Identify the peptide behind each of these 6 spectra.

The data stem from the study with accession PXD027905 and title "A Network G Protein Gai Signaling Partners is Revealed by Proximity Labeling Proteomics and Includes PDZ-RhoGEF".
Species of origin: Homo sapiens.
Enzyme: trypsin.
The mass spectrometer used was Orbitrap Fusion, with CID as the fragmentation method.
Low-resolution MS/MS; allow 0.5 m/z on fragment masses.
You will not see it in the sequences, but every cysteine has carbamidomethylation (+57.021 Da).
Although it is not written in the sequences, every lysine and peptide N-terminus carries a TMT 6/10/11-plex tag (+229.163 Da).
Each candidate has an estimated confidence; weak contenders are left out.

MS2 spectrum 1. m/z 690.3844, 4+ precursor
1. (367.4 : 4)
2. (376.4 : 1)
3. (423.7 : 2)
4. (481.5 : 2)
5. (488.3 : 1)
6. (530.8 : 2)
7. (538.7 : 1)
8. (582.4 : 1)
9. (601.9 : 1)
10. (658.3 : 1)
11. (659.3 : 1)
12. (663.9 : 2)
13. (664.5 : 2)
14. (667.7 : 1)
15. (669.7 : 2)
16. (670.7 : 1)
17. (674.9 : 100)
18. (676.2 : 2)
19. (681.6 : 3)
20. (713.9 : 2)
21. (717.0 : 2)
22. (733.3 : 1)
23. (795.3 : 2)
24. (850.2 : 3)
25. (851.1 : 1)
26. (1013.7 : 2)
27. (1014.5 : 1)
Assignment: VPFCPMVGSEVYSTEIKK
Estimated confidence: 90%
Also possible: none
Elemental formula: C117[13C]12H207N24[15N]3O34S2
Precursor error: +1.1 ppm
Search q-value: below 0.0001
Protein's organism: Homo sapiens
Measured neutral mass: 2757.508 Da
Fragment ions:
1. (367.4 : 4) [n/a]
2. (376.4 : 1) [n/a]
3. (423.7 : 2) [n/a]
4. (481.5 : 2) [n/a]
5. (488.3 : 1) [n/a]
6. (530.8 : 2) [n/a]
7. (538.7 : 1) [n/a]
8. (582.4 : 1) [n/a]
9. (601.9 : 1) [n/a]
10. (658.3 : 1) [n/a]
11. (659.3 : 1) [n/a]
12. (663.9 : 2) [n/a]
13. (664.5 : 2) [n/a]
14. (667.7 : 1) [n/a]
15. (669.7 : 2) [n/a]
16. (670.7 : 1) [n/a]
17. (674.9 : 100) [n/a]
18. (676.2 : 2) [y14(3+)]
19. (681.6 : 3) [n/a]
20. (713.9 : 2) [n/a]
21. (717.0 : 2) [n/a]
22. (733.3 : 1) [n/a]
23. (795.3 : 2) [n/a]
24. (850.2 : 3) [y11(2+)]
25. (851.1 : 1) [n/a]
26. (1013.7 : 2) [n/a]
27. (1014.5 : 1) [n/a]

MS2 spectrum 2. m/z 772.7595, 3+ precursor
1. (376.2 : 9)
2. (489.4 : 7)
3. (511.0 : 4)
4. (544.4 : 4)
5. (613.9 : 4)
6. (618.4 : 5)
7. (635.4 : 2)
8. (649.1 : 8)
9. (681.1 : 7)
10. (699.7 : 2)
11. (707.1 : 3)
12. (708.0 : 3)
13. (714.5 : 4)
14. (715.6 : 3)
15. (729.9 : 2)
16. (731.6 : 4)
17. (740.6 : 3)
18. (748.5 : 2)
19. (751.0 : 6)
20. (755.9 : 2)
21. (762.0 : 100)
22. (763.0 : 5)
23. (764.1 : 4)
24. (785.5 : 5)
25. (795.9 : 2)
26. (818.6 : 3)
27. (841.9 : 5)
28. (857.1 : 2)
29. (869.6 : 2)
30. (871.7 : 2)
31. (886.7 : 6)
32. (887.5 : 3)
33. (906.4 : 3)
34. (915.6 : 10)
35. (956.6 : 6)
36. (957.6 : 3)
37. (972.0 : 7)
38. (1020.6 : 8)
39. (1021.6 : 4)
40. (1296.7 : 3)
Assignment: APSGIITSPGWPSEYPAK
Estimated confidence: 90%
Also possible: none
Elemental formula: C102[13C]8H168N22[15N]2O30
Precursor error: -0.0 ppm
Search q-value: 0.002
Protein's organism: Homo sapiens
Measured neutral mass: 2315.257 Da
Fragment ions:
1. (376.2 : 9) [y1]
2. (489.4 : 7) [n/a]
3. (511.0 : 4) [n/a]
4. (544.4 : 4) [y3]
5. (613.9 : 4) [n/a]
6. (618.4 : 5) [n/a]
7. (635.4 : 2) [n/a]
8. (649.1 : 8) [b11(2+)]
9. (681.1 : 7) [y10(2+)]
10. (699.7 : 2) [n/a]
11. (707.1 : 3) [n/a]
12. (708.0 : 3) [n/a]
13. (714.5 : 4) [n/a]
14. (715.6 : 3) [n/a]
15. (729.9 : 2) [n/a]
16. (731.6 : 4) [n/a]
17. (740.6 : 3) [n/a]
18. (748.5 : 2) [n/a]
19. (751.0 : 6) [n/a]
20. (755.9 : 2) [n/a]
21. (762.0 : 100) [n/a]
22. (763.0 : 5) [n/a]
23. (764.1 : 4) [n/a]
24. (785.5 : 5) [n/a]
25. (795.9 : 2) [n/a]
26. (818.6 : 3) [y5-H2O]
27. (841.9 : 5) [n/a]
28. (857.1 : 2) [n/a]
29. (869.6 : 2) [b7]
30. (871.7 : 2) [n/a]
31. (886.7 : 6) [n/a]
32. (887.5 : 3) [n/a]
33. (906.4 : 3) [n/a]
34. (915.6 : 10) [n/a]
35. (956.6 : 6) [b8]
36. (957.6 : 3) [b8 13C]
37. (972.0 : 7) [n/a]
38. (1020.6 : 8) [y7]
39. (1021.6 : 4) [y7 13C]
40. (1296.7 : 3) [b11]

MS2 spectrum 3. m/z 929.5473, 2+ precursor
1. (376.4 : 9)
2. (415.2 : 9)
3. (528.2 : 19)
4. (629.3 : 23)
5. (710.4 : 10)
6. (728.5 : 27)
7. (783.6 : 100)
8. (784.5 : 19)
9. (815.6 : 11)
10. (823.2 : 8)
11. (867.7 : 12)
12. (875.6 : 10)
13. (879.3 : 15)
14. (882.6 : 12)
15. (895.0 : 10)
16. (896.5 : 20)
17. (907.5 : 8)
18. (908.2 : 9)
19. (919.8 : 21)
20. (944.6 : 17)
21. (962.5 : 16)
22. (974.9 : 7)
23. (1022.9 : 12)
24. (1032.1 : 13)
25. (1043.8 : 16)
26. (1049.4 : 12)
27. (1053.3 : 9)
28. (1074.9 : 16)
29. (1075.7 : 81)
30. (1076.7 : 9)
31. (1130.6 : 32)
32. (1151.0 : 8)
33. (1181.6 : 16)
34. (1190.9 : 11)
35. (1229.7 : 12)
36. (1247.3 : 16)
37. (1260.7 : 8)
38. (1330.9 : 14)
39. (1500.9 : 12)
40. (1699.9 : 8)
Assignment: QGLTVSFIPYFK
Estimated confidence: 99%
Also possible: none
Elemental formula: C85[13C]8H142N16[15N]2O21
Precursor error: -0.3 ppm
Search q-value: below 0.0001
Protein's organism: Homo sapiens
Measured neutral mass: 1857.080 Da
Fragment ions:
1. (376.4 : 9) [y1]
2. (415.2 : 9) [b2]
3. (528.2 : 19) [b3]
4. (629.3 : 23) [b4]
5. (710.4 : 10) [b5-H2O]
6. (728.5 : 27) [b5]
7. (783.6 : 100) [y4]
8. (784.5 : 19) [y4 13C]
9. (815.6 : 11) [b6]
10. (823.2 : 8) [n/a]
11. (867.7 : 12) [n/a]
12. (875.6 : 10) [n/a]
13. (879.3 : 15) [n/a]
14. (882.6 : 12) [n/a]
15. (895.0 : 10) [n/a]
16. (896.5 : 20) [y5]
17. (907.5 : 8) [n/a]
18. (908.2 : 9) [n/a]
19. (919.8 : 21) [n/a]
20. (944.6 : 17) [b7-H2O]
21. (962.5 : 16) [b7]
22. (974.9 : 7) [n/a]
23. (1022.9 : 12) [n/a]
24. (1032.1 : 13) [n/a]
25. (1043.8 : 16) [y6]
26. (1049.4 : 12) [n/a]
27. (1053.3 : 9) [n/a]
28. (1074.9 : 16) [n/a]
29. (1075.7 : 81) [b8]
30. (1076.7 : 9) [b8 13C]
31. (1130.6 : 32) [y7]
32. (1151.0 : 8) [n/a]
33. (1181.6 : 16) [n/a]
34. (1190.9 : 11) [n/a]
35. (1229.7 : 12) [y8]
36. (1247.3 : 16) [n/a]
37. (1260.7 : 8) [n/a]
38. (1330.9 : 14) [y9]
39. (1500.9 : 12) [y11]
40. (1699.9 : 8) [n/a]

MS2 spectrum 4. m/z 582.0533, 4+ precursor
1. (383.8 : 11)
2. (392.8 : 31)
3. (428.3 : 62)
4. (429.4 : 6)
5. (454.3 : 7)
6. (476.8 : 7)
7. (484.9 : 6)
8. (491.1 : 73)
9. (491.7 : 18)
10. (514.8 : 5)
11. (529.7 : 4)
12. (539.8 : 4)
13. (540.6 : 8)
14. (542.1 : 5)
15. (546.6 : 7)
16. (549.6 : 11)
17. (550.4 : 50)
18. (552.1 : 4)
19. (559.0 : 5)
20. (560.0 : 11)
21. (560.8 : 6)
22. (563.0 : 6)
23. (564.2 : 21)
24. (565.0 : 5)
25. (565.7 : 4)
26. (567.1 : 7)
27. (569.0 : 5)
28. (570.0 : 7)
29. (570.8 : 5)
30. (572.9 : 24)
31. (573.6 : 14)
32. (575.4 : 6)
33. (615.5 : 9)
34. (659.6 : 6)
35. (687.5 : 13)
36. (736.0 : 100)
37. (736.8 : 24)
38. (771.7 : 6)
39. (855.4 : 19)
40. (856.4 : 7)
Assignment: SHESNAPGSAGGQASEKPR
Estimated confidence: 90%
Also possible: none
Elemental formula: C90[13C]8H159N29[15N]2O34
Precursor error: -1.5 ppm
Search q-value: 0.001
Protein's organism: Homo sapiens
Measured neutral mass: 2324.184 Da
Fragment ions:
1. (383.8 : 11) [n/a]
2. (392.8 : 31) [b5(2+)]
3. (428.3 : 62) [b6(2+)]
4. (429.4 : 6) [n/a]
5. (454.3 : 7) [b2]
6. (476.8 : 7) [n/a]
7. (484.9 : 6) [n/a]
8. (491.1 : 73) [y13(3+)]
9. (491.7 : 18) [n/a]
10. (514.8 : 5) [n/a]
11. (529.7 : 4) [n/a]
12. (539.8 : 4) [n/a]
13. (540.6 : 8) [n/a]
14. (542.1 : 5) [n/a]
15. (546.6 : 7) [n/a]
16. (549.6 : 11) [n/a]
17. (550.4 : 50) [n/a]
18. (552.1 : 4) [n/a]
19. (559.0 : 5) [n/a]
20. (560.0 : 11) [n/a]
21. (560.8 : 6) [n/a]
22. (563.0 : 6) [n/a]
23. (564.2 : 21) [n/a]
24. (565.0 : 5) [n/a]
25. (565.7 : 4) [n/a]
26. (567.1 : 7) [n/a]
27. (569.0 : 5) [n/a]
28. (570.0 : 7) [n/a]
29. (570.8 : 5) [n/a]
30. (572.9 : 24) [n/a]
31. (573.6 : 14) [n/a]
32. (575.4 : 6) [n/a]
33. (615.5 : 9) [y10(2+)]
34. (659.6 : 6) [n/a]
35. (687.5 : 13) [y12(2+)]
36. (736.0 : 100) [y13(2+)]
37. (736.8 : 24) [n/a]
38. (771.7 : 6) [n/a]
39. (855.4 : 19) [b6]
40. (856.4 : 7) [b6 13C]

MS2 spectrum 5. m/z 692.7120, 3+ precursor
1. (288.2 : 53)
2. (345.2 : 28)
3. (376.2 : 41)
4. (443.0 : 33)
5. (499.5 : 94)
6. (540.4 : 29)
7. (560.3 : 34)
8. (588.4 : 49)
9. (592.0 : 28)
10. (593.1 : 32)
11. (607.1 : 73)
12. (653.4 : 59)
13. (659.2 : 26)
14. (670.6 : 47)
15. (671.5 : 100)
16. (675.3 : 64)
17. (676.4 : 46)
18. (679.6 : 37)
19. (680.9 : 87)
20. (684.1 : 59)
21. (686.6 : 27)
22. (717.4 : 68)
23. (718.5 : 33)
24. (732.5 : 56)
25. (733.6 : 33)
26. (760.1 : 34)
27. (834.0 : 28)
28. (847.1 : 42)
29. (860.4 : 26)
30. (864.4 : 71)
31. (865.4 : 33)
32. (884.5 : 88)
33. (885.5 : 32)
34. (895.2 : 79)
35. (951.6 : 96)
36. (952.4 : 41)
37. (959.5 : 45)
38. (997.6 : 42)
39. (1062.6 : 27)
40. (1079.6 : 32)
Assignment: EGILELLQSFEDQGLR
Estimated confidence: 99%
Also possible: none
Elemental formula: C89[13C]4H151N22[15N]O30
Precursor error: +1.9 ppm
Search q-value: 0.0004
Protein's organism: Homo sapiens
Measured neutral mass: 2075.114 Da
Fragment ions:
1. (288.2 : 53) [y2]
2. (345.2 : 28) [y3]
3. (376.2 : 41) [n/a]
4. (443.0 : 33) [n/a]
5. (499.5 : 94) [n/a]
6. (540.4 : 29) [y9(2+)]
7. (560.3 : 34) [n/a]
8. (588.4 : 49) [y5]
9. (592.0 : 28) [n/a]
10. (593.1 : 32) [n/a]
11. (607.1 : 73) [b9(2+)]
12. (653.4 : 59) [y11(2+)]
13. (659.2 : 26) [n/a]
14. (670.6 : 47) [n/a]
15. (671.5 : 100) [b10-H2O(2+)]
16. (675.3 : 64) [n/a]
17. (676.4 : 46) [n/a]
18. (679.6 : 37) [n/a]
19. (680.9 : 87) [n/a]
20. (684.1 : 59) [n/a]
21. (686.6 : 27) [parent-H2O(3+)]
22. (717.4 : 68) [y6]
23. (718.5 : 33) [y6 13C]
24. (732.5 : 56) [n/a]
25. (733.6 : 33) [n/a]
26. (760.1 : 34) [n/a]
27. (834.0 : 28) [n/a]
28. (847.1 : 42) [n/a]
29. (860.4 : 26) [n/a]
30. (864.4 : 71) [y7]
31. (865.4 : 33) [y7 13C]
32. (884.5 : 88) [b6]
33. (885.5 : 32) [b6 13C]
34. (895.2 : 79) [b14(2+)]
35. (951.6 : 96) [b15(2+)]
36. (952.4 : 41) [n/a]
37. (959.5 : 45) [n/a]
38. (997.6 : 42) [b7]
39. (1062.6 : 27) [n/a]
40. (1079.6 : 32) [y9]

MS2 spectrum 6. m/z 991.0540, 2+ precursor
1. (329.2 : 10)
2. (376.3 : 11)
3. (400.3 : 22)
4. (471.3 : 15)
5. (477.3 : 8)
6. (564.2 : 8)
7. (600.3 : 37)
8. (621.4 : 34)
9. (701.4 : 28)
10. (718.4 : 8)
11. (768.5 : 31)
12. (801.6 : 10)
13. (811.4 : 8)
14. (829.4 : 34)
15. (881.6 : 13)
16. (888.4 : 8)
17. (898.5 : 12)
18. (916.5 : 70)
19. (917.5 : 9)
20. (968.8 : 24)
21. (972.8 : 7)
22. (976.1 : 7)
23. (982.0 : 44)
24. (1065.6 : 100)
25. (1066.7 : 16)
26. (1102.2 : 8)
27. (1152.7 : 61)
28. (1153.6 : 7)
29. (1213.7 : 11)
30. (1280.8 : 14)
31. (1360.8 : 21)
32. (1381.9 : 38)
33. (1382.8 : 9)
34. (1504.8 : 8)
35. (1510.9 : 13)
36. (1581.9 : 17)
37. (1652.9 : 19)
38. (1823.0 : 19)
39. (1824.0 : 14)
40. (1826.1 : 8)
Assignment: VAAETQSPSLFGSTK
Estimated confidence: 99%
Also possible: none
Elemental formula: C82[13C]8H147N19[15N]2O28
Precursor error: +0.0 ppm
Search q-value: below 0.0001
Protein's organism: Homo sapiens
Measured neutral mass: 1980.093 Da
Fragment ions:
1. (329.2 : 10) [b1]
2. (376.3 : 11) [y1]
3. (400.3 : 22) [b2]
4. (471.3 : 15) [b3]
5. (477.3 : 8) [y2]
6. (564.2 : 8) [y3]
7. (600.3 : 37) [b4]
8. (621.4 : 34) [y4]
9. (701.4 : 28) [b5]
10. (718.4 : 8) [n/a]
11. (768.5 : 31) [y5]
12. (801.6 : 10) [a6]
13. (811.4 : 8) [b6-H2O]
14. (829.4 : 34) [b6]
15. (881.6 : 13) [y6]
16. (888.4 : 8) [n/a]
17. (898.5 : 12) [b7-H2O]
18. (916.5 : 70) [b7]
19. (917.5 : 9) [b7 13C]
20. (968.8 : 24) [n/a]
21. (972.8 : 7) [n/a]
22. (976.1 : 7) [n/a]
23. (982.0 : 44) [parent-H2O(2+)]
24. (1065.6 : 100) [y8]
25. (1066.7 : 16) [y8 13C]
26. (1102.2 : 8) [n/a]
27. (1152.7 : 61) [y9]
28. (1153.6 : 7) [y9 13C]
29. (1213.7 : 11) [b10]
30. (1280.8 : 14) [y10]
31. (1360.8 : 21) [b11]
32. (1381.9 : 38) [y11]
33. (1382.8 : 9) [y11 13C]
34. (1504.8 : 8) [b13]
35. (1510.9 : 13) [y12]
36. (1581.9 : 17) [y13]
37. (1652.9 : 19) [y14]
38. (1823.0 : 19) [n/a]
39. (1824.0 : 14) [n/a]
40. (1826.1 : 8) [n/a]